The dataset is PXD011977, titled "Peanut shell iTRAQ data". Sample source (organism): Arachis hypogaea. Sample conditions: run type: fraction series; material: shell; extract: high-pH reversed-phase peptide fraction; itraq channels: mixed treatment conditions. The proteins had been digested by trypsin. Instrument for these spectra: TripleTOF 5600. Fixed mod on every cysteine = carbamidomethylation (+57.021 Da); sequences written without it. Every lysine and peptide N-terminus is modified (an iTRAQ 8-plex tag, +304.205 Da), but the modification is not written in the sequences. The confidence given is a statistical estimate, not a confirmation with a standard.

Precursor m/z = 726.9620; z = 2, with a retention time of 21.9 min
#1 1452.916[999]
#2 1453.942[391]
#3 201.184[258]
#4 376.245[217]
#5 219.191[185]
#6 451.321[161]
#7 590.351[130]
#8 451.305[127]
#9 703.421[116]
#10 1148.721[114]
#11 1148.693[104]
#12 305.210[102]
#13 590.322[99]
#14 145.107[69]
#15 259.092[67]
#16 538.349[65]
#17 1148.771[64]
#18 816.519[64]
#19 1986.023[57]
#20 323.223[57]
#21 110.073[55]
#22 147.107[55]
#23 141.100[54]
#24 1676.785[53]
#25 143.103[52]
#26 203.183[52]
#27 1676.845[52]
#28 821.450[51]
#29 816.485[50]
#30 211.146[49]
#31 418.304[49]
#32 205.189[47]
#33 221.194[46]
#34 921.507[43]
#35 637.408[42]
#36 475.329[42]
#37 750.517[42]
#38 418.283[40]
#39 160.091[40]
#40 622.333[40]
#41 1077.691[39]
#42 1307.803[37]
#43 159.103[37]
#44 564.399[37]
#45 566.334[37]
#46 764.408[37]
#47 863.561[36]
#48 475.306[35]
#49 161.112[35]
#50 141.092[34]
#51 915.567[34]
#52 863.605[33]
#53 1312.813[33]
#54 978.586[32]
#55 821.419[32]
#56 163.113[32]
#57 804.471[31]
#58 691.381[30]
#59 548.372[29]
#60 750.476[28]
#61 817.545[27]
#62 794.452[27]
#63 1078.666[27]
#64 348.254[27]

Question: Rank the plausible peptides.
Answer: AVDLIVSK
Estimated confidence: confident, 98%

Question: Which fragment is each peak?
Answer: 451.321 -> y(1) +K, 538.349 -> y(2) +S, 637.408 -> y(3) +V, 750.517 -> y(4) +I, 1077.691 -> y(7) +VDL, 376.245 -> b(1) +A, 590.351 -> b(3) +VD, 703.421 -> b(4) +L, 816.519 -> b(5) +I, 915.567 -> b(6) +V, 348.254 -> a(1)

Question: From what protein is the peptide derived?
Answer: K Homology domain-containing protein (Ahy_A09g042730, A0A444XRP0), residues 184 to 191.

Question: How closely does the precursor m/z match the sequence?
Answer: The computed m/z is 726.9659; the error is therefore -5.4 ppm.

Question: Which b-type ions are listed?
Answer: b1, b3, b4, b5 and b6.

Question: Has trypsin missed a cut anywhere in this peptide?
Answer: Zero.